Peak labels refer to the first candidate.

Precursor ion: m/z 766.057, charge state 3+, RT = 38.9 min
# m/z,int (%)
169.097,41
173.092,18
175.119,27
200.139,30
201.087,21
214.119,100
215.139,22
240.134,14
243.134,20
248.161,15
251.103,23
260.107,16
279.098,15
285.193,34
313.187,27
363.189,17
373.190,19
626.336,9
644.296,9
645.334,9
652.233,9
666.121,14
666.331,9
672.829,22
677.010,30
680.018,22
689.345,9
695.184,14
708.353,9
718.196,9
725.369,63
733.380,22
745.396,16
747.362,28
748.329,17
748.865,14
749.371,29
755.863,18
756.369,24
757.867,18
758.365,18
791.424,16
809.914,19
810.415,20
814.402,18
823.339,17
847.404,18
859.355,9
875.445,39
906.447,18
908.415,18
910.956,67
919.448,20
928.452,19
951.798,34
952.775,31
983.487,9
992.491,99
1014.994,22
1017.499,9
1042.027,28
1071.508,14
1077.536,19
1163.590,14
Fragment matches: 214.12: b3 | 992.49: y17^2+ | 910.96: y16^2+ | 875.45: y15^2+ | 285.19: a4 | 1042.03: y18^2+ | 313.19: b4 | 810.42: y14^2+ isotope | 1077.54: y19^2+ | 809.91: y14^2+ | 906.45: y8 | 745.40: y13^2+ | 791.42: y7 | 248.16: y2 | 1163.59: y10 | 983.49: y17-18^2+
Assignment: AAAVYAMEINVEKDKQTGETK (confidence 99%)
Molecular formula: C98H162N26O35S | Calculated monoisotopic mass: 2295.1417 Da | Share of listed intensity explained: 37% | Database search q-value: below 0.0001 | Protein match: Isoform 6 of PALM2-AKAP2 fusion protein (PALM2AKAP2, Q9Y2D5-8) | Position in protein: 164-184 | Precursor neutral mass: 2295.149 Da

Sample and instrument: Species in the dataset: Homo sapiens and Mus musculus. Experimental condition: strain: hiPSC-derived induced neurons; material: induced neurons; time: 3 weeks; extract: postsynaptic density fraction. Protease used: trypsin. Mass spectrometer: Q Exactive. Fragmentation method: HCD.